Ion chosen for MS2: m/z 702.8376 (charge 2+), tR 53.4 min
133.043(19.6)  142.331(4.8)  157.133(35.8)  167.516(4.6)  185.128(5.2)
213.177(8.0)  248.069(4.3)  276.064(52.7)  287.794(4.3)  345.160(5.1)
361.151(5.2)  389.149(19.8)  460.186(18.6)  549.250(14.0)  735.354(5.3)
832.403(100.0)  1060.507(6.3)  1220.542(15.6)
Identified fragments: y8 832.403 | internal-C(cam)D 276.064 | a2 157.133 | internal-IC(cam)D 389.149 | immonium C(cam) 133.043 | b4 460.186 | y11 1220.542 | y5 549.250 | y10 1060.507 | y7 735.354 | b2 185.128 | b3 345.160 | internal-C(cam)D-CO 248.069
First choice: AIC(cam)DIPSVSGEEK, very high, 99%
Mods: carbamidomethylation on C3
Chemical formula: C58H97N15O23S
Explained intensity: 92%
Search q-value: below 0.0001
Measured neutral mass: 1403.661 Da
Order taken from the database: A1-I2, S7-V8, S9-K13

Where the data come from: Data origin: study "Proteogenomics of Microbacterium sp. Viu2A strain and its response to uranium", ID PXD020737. The analysed material came from Microbacterium sp. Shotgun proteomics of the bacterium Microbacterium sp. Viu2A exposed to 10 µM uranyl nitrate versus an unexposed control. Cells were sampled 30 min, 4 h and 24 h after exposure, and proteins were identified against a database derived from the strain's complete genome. Sample details: strain: Viu2A. The digestion used trypsin. The data come from Q Exactive HF.